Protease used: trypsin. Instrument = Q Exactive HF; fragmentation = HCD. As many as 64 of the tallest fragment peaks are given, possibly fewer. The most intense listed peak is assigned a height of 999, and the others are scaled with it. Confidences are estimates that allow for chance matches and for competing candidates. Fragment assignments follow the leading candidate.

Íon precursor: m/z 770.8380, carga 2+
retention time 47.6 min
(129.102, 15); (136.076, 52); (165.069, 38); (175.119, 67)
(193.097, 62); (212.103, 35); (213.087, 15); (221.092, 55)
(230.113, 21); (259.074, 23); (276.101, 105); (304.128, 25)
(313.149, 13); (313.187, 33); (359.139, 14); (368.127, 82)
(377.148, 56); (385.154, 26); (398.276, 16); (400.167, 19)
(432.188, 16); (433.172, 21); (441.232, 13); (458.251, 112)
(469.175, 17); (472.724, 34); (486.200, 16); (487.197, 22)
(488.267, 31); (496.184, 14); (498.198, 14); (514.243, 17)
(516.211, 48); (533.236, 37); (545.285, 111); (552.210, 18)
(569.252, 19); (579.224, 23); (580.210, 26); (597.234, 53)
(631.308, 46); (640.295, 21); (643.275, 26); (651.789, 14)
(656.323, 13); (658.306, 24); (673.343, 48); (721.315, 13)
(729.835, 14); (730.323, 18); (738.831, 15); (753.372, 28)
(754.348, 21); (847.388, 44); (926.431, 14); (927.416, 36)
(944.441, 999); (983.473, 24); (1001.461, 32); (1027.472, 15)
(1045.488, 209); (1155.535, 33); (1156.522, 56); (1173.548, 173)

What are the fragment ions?
175.12 is y1 +R, 458.25 is y3 +PW, 545.29 is y4 +S, 673.34 is y5 +Q, 847.39 is y6 +C[+71.0371], 944.44 is y7 +P, 472.72 is y7++, 1045.49 is y8 +T, 1173.55 is y9 +Q, 221.09 is b2 +GY, 368.13 is b3 +M[+15.9949], 496.18 is b4 +Q, 597.23 is b5 +T, 926.43 is y7-H2O, 927.42 is y7-NH3, 1027.47 is y8-H2O, 514.24 is y8-H2O++, 1155.54 is y9-H2O, 1156.52 is y9-NH3, 651.79 is y10-H2O++, 304.13 is b3-CH4SO, 432.19 is b4-CH4SO, 533.24 is b5-CH4SO, 579.22 is b5-H2O, 580.21 is b5-NH3, 193.10 is a2, 212.10 is int(QT-H2O), 230.11 is int(QT), 276.10 is int(M[+15.9949]Q), 313.15 is int(QSP), 359.14 is int(M[+15.9949]QT-H2O), 377.15 is int(M[+15.9949]QT), 400.17 is int(PC[+71.0371]Q), 487.20 is int(PC[+71.0371]QS), 136.08 is immonium Y

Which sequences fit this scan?
GYM[+15.9949]QTPC[+71.0371]QSPWR
Conf.: 0.90

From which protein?
Alpha-glucosidase (susB, D8DXY7), residues 264 to 275.

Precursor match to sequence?
Compared with the calculated m/z (770.8372), the error amounts to +1.0 ppm.